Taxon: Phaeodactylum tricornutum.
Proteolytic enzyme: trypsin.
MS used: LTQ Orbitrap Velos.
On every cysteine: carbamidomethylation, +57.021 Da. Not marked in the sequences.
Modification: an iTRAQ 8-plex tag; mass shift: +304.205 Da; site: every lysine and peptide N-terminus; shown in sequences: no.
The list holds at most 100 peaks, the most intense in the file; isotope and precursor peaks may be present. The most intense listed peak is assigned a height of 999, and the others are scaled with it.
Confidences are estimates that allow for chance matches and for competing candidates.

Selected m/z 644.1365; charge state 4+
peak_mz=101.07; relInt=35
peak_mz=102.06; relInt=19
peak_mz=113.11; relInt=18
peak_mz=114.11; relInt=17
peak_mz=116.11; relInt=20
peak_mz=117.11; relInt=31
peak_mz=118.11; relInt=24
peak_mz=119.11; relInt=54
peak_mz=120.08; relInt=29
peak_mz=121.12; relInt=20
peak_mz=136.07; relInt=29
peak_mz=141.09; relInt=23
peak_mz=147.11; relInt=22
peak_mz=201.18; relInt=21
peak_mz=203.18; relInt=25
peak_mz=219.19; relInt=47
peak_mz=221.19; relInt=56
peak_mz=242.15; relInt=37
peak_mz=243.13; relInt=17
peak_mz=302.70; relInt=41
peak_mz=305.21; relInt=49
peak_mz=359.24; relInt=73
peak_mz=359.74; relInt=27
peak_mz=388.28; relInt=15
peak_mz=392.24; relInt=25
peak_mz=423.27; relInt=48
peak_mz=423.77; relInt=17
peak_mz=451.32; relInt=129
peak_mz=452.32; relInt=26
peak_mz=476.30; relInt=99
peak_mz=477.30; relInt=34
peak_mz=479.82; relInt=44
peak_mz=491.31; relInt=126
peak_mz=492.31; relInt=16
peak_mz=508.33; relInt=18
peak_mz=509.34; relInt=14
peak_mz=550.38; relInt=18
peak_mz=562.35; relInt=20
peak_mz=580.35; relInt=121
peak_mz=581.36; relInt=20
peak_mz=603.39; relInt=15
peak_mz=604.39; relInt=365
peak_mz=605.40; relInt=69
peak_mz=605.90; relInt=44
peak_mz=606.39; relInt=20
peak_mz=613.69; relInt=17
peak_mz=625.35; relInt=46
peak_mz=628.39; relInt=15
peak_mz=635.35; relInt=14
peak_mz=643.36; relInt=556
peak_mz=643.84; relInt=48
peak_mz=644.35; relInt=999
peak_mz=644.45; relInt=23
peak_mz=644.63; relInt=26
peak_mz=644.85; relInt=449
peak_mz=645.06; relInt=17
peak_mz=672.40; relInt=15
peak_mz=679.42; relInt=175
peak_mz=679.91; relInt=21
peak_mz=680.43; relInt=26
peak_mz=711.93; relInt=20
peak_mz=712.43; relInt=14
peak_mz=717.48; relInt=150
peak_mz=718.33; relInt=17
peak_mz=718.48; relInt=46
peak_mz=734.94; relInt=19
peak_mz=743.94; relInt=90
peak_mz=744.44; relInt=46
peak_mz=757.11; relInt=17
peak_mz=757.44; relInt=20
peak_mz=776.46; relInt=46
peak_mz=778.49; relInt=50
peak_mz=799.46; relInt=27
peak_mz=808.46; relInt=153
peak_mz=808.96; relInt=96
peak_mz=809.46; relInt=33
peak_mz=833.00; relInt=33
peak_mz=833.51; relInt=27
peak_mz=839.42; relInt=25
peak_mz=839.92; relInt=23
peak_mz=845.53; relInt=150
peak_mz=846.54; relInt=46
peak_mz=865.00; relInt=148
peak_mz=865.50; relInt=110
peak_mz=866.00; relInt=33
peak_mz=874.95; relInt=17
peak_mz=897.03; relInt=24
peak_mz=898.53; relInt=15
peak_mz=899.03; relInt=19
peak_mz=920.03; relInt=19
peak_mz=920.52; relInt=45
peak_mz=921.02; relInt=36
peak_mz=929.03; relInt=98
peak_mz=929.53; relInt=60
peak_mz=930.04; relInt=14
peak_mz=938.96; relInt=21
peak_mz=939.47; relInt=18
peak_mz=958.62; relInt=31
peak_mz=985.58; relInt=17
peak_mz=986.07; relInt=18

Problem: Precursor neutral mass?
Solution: M = (m/z − 1.00728) × 4 = 2572.517 Da.

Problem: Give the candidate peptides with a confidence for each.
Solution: SVLIQLEEM[Oxidation]KVVEK
Probability: 0.99

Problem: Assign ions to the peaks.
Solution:
101.07 → imm Q
102.06 → imm E
113.11 → tag reporter
114.11 → tag reporter
116.11 → tag reporter
117.11 → tag reporter
118.11 → tag reporter
119.11 → tag reporter
121.12 → tag reporter
242.15 → int(IQ)
243.13 → int(LE)
392.24 → b1
451.32 → y1
452.32 → y1 M+1
491.31 → b2
492.31 → b2 M+1
562.35 → y2-18
580.35 → y2
581.36 → y2 M+1
604.39 → b3
605.40 → b3 M+1
679.42 → y3
680.43 → y3 M+1
711.93 → y7-64^2
712.43 → y7-64^2 M+1
717.48 → b4
718.48 → b4 M+1
734.94 → y7-18^2
743.94 → y7^2
744.44 → y7^2 M+1
776.46 → y8-64^2
778.49 → y4
799.46 → y8-18^2
808.46 → y8^2
808.96 → y8^2 M+1
809.46 → y8^2 M+2
833.00 → y9-64^2
833.51 → y9-64^2 M+1
845.53 → b5
846.54 → b5 M+1
865.00 → y9^2
865.50 → y9^2 M+1
866.00 → y9^2 M+2
897.03 → y10-64^2
898.53 → b10^2
899.03 → b10^2 M+1
920.03 → y10-18^2
920.52 → y10-17^2
921.02 → y10-17^2 M+1
929.03 → y10^2
929.53 → y10^2 M+1
930.04 → y10^2 M+2
958.62 → b6
985.58 → y11^2